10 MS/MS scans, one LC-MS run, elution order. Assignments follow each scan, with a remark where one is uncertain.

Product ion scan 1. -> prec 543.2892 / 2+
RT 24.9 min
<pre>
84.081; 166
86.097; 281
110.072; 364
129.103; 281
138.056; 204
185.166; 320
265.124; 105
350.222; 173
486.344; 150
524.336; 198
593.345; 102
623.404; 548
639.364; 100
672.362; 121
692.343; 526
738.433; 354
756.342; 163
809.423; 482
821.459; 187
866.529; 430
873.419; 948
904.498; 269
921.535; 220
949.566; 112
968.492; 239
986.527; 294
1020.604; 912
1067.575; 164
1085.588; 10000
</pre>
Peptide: VIHKDVEM[+15.9949]V (90%)
Modified residues: oxidation on M8
Molecular formula: C47H80N12O15S
Precursor neutral mass: 1084.564 Da
What each peak is:
* 265.124 = y2
* 873.419 = y7
* 350.222 = b3
* 593.345 = b5
* 821.459 = b7
* 968.492 = b8
* 672.362 = y6-CH4SO
* 809.423 = y7-CH4SO
* 904.498 = b8-CH4SO
* 185.166 = a2
* 84.081 = imm. K-NH3
* 86.097 = imm. L/I
* 110.072 = imm. H
Likely interfering peptide: AM[+15.9949]KDHIVRV, charge 2, m/z 542.80; its peaks: y4 486.344, y5 623.404, y6 738.433, y7 866.529

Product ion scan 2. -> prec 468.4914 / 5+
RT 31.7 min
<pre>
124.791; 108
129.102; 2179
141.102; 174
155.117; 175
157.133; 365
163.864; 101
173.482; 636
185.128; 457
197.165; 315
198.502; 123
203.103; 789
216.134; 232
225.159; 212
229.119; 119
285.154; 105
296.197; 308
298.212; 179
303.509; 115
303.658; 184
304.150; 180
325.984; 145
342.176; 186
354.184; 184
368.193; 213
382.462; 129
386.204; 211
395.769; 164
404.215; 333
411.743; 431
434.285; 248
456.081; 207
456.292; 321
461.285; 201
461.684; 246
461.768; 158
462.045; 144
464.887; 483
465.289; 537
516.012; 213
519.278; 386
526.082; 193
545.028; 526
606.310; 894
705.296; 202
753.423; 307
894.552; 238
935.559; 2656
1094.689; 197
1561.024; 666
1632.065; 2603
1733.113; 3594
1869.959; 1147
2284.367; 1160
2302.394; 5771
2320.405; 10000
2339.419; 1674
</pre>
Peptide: KLALLKAPAKKKGAAAATSSKTPS (90%)
Modified residues: none
Molecular formula: C104H188N30O30
Precursor neutral mass: 2337.421 Da
What each peak is:
* 203.103 = y2
* 304.150 = y3
* 519.278 = y5
* 606.310 = y6
* 303.658 = y6^2
* 354.184 = y7^2
* 1561.024 = b16
* 1632.065 = b17
* 1733.113 = b18
* 225.159 = b2-NH3
* 296.197 = b3-NH3
* 464.887 = precursor-H2O^5
* 285.154 = int. AAAA
* 298.212 = int. LAL
* 404.215 = int. TSSK

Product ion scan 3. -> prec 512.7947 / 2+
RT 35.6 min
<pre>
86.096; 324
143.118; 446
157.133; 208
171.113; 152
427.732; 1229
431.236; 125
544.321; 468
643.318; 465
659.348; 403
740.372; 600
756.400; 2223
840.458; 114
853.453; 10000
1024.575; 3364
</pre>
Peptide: AIDIHNKTL (60%)
Precursor neutral mass: 1023.575 Da
What each peak is:
* 840.458 = y7
* 157.133 = a2
* 1024.575 = precursor
* 86.096 = imm. L/I

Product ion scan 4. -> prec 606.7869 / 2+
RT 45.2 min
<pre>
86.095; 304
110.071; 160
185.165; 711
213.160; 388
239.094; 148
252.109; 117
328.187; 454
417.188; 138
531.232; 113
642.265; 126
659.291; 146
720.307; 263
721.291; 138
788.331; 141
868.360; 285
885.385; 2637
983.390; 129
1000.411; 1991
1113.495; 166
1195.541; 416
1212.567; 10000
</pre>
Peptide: VLDPEQNHNF (99%)
Modified residues: none
Molecular formula: C53H77N15O18
Precursor neutral mass: 1211.559 Da
What each peak is:
* 417.188 = y3
* 531.232 = y4
* 659.291 = y5
* 788.331 = y6
* 885.385 = y7
* 1000.411 = y8
* 1113.495 = y9
* 213.160 = b2
* 328.187 = b3
* 642.265 = y5-NH3
* 868.360 = y7-NH3
* 983.390 = y8-NH3
* 185.165 = a2
* 1212.567 = precursor
* 252.109 = int. NH
* 720.307 = int. PEQNHN
* 86.095 = imm. L/I
* 110.071 = imm. H

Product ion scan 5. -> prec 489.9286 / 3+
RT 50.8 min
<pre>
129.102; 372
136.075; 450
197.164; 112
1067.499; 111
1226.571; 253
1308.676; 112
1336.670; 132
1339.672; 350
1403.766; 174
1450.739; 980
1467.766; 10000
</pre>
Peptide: KIADM[+15.9949]GHLKYYL (90%)
Modified residues: oxidation on M5
Molecular formula: C68H106N16O18S
Precursor neutral mass: 1466.764 Da
What each peak is:
* 1226.571 = y10
* 1339.672 = y11
* 1336.670 = b11
* 1308.676 = a11
* 1467.766 = precursor
* 136.075 = imm. Y

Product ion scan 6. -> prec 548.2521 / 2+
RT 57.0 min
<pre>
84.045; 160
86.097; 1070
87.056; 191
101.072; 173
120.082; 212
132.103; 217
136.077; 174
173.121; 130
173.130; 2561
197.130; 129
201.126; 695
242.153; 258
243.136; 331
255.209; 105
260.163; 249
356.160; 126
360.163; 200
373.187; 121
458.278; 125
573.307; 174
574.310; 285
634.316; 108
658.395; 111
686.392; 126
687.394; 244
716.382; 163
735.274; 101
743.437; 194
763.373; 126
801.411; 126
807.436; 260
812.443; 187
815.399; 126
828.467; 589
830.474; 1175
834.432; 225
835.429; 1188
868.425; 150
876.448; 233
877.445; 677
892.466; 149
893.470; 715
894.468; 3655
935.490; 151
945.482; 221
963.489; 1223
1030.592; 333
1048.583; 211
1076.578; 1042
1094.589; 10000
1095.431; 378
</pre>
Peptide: ASFEEASNQL (60%)
Precursor neutral mass: 1094.490 Da
What each peak is:
* 132.103 = y1
* 260.163 = y2
* 243.136 = y2-NH3
* 84.045 = imm. E-H2O
* 86.097 = imm. L/I
* 87.056 = imm. N
* 101.072 = imm. Q
* 120.082 = imm. F

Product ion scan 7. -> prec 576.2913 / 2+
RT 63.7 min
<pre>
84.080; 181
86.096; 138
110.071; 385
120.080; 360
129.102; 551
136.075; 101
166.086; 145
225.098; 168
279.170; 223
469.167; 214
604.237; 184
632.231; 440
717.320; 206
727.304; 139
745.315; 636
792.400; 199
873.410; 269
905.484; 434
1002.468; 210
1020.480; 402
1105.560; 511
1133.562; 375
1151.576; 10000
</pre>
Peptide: HSDEYIKFL (99%)
Modified residues: none
Molecular formula: C54H78N12O16
Precursor neutral mass: 1150.568 Da
What each peak is:
* 279.170 = y2
* 225.098 = b2
* 469.167 = b4
* 632.231 = b5
* 745.315 = b6
* 873.410 = b7
* 1020.480 = b8
* 727.304 = b6-H2O
* 1002.468 = b8-H2O
* 604.237 = a5
* 717.320 = a6
* 1151.576 = precursor
* 84.080 = imm. K-NH3
* 86.096 = imm. L/I
* 110.071 = imm. H
* 120.080 = imm. F
* 136.075 = imm. Y

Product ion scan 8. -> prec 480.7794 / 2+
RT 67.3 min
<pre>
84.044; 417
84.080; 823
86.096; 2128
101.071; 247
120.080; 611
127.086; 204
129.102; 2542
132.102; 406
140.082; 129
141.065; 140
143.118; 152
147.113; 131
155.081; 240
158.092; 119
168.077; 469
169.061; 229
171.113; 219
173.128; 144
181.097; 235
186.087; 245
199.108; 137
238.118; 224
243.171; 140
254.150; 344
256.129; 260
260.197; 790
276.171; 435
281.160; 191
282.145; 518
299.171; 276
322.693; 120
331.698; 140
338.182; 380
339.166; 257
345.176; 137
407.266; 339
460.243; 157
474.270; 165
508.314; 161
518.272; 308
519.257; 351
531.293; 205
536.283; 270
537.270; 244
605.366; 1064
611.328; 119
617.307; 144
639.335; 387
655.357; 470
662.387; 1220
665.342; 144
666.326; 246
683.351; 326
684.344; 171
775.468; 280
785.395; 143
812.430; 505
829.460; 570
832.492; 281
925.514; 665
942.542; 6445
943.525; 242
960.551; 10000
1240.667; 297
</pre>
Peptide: QGLGPTFKL (99%)
Modified residues: none
Molecular formula: C45H73N11O12
Precursor neutral mass: 959.544 Da
What each peak is:
* 132.102 = y1
* 260.197 = y2
* 407.266 = y3
* 508.314 = y4
* 605.366 = y5
* 662.387 = y6
* 331.698 = y6^2
* 775.468 = y7
* 832.492 = y8
* 186.087 = b2
* 299.171 = b3
* 829.460 = b8
* 243.171 = y2-NH3
* 322.693 = y6-H2O^2
* 168.077 = b2-H2O
* 169.061 = b2-NH3
* 281.160 = b3-H2O
* 282.145 = b3-NH3
* 338.182 = b4-H2O
* 339.166 = b4-NH3
* 536.283 = b6-H2O
* 537.270 = b6-NH3
* 683.351 = b7-H2O
* 812.430 = b8-NH3
* 101.071 = a1
* 158.092 = a2
* 960.551 = precursor
* 238.118 = int. GPT-H2O
* 256.129 = int. GPT
* 474.270 = int. PTFK
* 84.044 = imm. Q-NH3
* 84.080 = imm. K-NH3
* 86.096 = imm. L/I
* 120.080 = imm. F

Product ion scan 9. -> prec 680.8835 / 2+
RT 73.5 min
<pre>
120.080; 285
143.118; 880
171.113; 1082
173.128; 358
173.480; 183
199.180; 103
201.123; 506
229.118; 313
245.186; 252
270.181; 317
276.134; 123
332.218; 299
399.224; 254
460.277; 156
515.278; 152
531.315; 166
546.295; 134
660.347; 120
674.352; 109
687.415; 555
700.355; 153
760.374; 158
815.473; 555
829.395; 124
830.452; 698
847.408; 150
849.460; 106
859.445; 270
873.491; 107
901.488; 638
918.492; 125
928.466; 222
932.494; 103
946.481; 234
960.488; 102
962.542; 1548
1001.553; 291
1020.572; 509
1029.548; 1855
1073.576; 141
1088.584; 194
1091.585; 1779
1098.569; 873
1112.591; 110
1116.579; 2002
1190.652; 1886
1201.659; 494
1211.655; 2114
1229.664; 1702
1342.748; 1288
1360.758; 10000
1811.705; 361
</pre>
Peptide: AVVEFQRAQSLL (99%)
Modified residues: none
Molecular formula: C61H101N17O18
Precursor neutral mass: 1359.752 Da
What each peak is:
* 245.186 = y2
* 332.218 = y3
* 460.277 = y4
* 531.315 = y5
* 687.415 = y6
* 815.473 = y7
* 962.542 = y8
* 1091.585 = y9
* 1190.652 = y10
* 171.113 = b2
* 270.181 = b3
* 399.224 = b4
* 546.295 = b5
* 674.352 = b6
* 830.452 = b7
* 901.488 = b8
* 1029.548 = b9
* 515.278 = b9^2
* 1116.579 = b10
* 1229.664 = b11
* 1073.576 = y9-H2O
* 1098.569 = b10-H2O
* 1211.655 = b11-H2O
* 143.118 = a2
* 873.491 = a8
* 1001.553 = a9
* 1088.584 = a10
* 1360.758 = precursor
* 173.128 = int. SL-CO
* 201.123 = int. SL
* 229.118 = int. VE
* 276.134 = int. FQ
* 120.080 = imm. F

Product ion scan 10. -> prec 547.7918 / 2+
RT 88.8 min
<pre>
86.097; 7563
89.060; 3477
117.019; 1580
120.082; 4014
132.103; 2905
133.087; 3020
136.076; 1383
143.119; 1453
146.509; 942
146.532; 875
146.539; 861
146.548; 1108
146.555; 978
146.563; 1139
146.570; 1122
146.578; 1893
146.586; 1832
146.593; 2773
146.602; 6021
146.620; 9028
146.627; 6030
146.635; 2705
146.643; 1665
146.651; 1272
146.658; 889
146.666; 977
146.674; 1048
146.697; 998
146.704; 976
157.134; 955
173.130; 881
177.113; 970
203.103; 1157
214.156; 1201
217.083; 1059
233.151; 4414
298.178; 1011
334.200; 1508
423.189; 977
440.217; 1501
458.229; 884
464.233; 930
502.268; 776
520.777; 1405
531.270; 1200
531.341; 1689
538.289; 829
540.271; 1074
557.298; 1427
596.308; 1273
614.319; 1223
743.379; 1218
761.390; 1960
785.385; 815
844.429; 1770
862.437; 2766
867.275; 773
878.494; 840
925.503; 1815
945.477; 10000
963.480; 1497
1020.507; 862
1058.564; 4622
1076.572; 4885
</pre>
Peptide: QLTDVGFTTL (99%)
Modified residues: none
Molecular formula: C49H79N11O17
Precursor neutral mass: 1093.569 Da
What each peak is:
* 132.103 = y1
* 233.151 = y2
* 334.200 = y3
* 538.289 = y5
* 458.229 = b4
* 557.298 = b5
* 614.319 = b6
* 761.390 = b7
* 862.437 = b8
* 963.480 = b9
* 440.217 = b4-H2O
* 540.271 = b5-NH3
* 596.308 = b6-H2O
* 743.379 = b7-H2O
* 844.429 = b8-H2O
* 945.477 = b9-H2O
* 214.156 = a2
* 86.097 = imm. L/I
* 120.082 = imm. F

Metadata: Source species: Homo sapiens. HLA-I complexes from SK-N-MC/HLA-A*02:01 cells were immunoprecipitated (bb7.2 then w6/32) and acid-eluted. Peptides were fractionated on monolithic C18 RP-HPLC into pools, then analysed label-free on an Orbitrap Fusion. Sample conditions: run type: fraction series; strain: SK-N-MC expressing HLA-A*02:01; material: cells; health: Ewing sarcoma; treatment: untreated; extract: HLA class I peptides (bb7.2 immunoprecipitation); fraction: 5. Peptides analyzed as is, no protease digest. For these measurements the instrument was Orbitrap Fusion.